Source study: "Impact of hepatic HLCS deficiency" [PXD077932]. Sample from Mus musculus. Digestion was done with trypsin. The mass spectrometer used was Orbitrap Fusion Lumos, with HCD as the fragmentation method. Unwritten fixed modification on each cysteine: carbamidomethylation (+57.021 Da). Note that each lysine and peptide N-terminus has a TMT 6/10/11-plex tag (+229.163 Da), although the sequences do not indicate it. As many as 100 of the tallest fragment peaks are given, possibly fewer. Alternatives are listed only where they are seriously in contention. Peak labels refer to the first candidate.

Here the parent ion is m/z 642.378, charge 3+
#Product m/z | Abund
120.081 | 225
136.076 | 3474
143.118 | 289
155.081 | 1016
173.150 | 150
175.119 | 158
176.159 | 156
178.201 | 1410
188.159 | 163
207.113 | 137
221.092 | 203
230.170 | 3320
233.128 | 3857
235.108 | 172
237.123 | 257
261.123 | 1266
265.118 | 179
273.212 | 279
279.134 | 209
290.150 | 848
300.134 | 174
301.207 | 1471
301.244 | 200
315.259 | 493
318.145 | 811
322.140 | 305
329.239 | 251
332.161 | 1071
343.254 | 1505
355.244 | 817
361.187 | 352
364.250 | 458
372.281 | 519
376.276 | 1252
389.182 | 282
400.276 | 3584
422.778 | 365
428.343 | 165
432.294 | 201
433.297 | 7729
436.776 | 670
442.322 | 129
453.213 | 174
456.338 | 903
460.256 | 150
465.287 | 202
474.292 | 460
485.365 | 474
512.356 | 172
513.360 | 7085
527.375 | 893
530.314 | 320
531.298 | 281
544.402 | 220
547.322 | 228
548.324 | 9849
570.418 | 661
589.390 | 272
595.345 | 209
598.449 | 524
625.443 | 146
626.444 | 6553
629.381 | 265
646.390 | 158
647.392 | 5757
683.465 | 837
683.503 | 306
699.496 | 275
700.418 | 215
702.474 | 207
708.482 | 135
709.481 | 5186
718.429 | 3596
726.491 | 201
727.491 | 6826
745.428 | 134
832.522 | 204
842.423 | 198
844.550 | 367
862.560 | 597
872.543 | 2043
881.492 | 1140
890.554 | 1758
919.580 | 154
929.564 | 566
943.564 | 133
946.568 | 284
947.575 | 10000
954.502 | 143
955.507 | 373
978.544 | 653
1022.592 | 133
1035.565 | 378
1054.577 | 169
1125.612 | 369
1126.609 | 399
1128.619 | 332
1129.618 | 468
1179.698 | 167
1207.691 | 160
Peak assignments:
y_1 +K: 376.276
y_2 +G: 433.297
y_3 +N[Deamidated]: 548.324
y_4 +V: 647.392
y_5 +A: 718.429
y_6 +Y: 881.492
y_7 +P: 978.544
y_8 +G: 1035.565
b_1 +A: 301.207
b_2 +V: 400.276
b_3 +L: 513.360
b_4 +I: 626.444
b_5 +T: 727.491
b_6 +Y: 890.554
b_7 +G: 947.575
b_9 +PY: 1207.691
y_3-H2O: 530.314
y_3-NH3: 531.298
y_4-H2O: 629.381
b_5-H2O: 709.481
b_6-H2O: 872.543
b_7-H2O: 929.564
a_1: 273.212
a_2: 372.281
a_3: 485.365
a_4: 598.449
a_5: 699.496
a_6: 862.560
a_7: 919.580
a_9: 1179.698
internal GP: 155.081
internal YA-CO: 207.113
internal YG: 221.092
internal PY-CO: 233.128
internal YA: 235.108
internal TY-CO: 237.123
internal PY: 261.123
internal TY: 265.118
internal YGP: 318.145
internal TYG: 322.140
internal PYA: 332.161
internal GPYA: 389.182
immonium Y: 136.076
intact tag: 230.170
Potential peptides:
#1 AVLITYGPYAVN[Deamidated]GK	very strong
Elemental formula: C85[13C]8H147N17[15N]2O24 | Cleavages seen: 13 of 13 | Source protein: Methyltransferase-like 26 (Mettl26, Q9DCS2) | Taxon: Mus musculus | Precursor neutral mass: 1924.112 Da | Order not fixed by the main ion series: none